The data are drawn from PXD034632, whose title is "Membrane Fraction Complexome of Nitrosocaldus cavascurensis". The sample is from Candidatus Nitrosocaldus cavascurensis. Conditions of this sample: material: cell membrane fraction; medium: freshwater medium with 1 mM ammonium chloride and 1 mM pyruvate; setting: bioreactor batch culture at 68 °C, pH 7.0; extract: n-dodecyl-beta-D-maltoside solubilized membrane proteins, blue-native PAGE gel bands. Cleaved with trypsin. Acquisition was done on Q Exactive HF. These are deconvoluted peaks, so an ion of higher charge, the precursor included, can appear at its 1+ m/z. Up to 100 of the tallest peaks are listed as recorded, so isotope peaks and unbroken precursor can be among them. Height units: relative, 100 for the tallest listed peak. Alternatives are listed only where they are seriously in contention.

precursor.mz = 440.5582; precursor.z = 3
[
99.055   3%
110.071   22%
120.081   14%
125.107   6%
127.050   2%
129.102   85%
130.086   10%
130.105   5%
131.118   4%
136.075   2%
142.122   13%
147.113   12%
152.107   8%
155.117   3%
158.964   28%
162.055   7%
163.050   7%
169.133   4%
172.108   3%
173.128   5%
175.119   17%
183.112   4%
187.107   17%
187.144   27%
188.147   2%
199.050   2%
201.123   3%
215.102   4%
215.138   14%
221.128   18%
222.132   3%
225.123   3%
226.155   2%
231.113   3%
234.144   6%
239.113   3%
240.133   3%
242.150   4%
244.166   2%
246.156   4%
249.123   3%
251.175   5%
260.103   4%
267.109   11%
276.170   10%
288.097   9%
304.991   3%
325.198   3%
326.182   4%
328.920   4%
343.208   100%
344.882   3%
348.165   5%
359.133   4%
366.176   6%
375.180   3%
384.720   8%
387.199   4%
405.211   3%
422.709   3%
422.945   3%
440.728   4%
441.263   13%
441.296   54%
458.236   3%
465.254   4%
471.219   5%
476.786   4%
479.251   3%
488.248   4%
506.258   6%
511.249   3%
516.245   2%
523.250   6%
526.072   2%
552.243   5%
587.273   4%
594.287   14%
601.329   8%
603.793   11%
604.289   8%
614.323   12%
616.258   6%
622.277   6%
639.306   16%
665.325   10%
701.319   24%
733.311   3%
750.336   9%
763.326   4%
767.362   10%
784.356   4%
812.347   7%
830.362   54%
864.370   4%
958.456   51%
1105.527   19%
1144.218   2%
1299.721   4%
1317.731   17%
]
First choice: LTFKENT[Formyl]DPAR (0.90)
PTMs: formylation on T7
Calculated mass: 1318.6517 Da
Error: +0.8 ppm
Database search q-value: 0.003
Protein match: Putative Surface associated S-layer protein (NCAV_0187, A0A2K5AP30)
Position in protein: 390-400
Measured neutral mass: 1318.653 Da
Labelled peaks:
120.08  imm(F)
172.11  y3++
175.12  y1
187.14  a2
188.15  a2 isotope
215.14  b2
221.13  internal TF-CO
222.13  internal TF-CO isotope
231.11  internal TF-H2O
246.16  y2
249.12  internal TF
276.17  internal FK
325.20  y3-H2O
326.18  y3-NH3
343.21  y3
387.20  internal FKE-H2O
405.21  internal FKE
422.71  b7-H2O++
458.24  y4
471.22  y8-NH3++
506.26  internal TFKE
587.27  y5
601.33  b5-H2O
603.79  y10++
701.32  y6
812.35  y7-H2O
830.36  y7
958.46  y8
1105.53  y9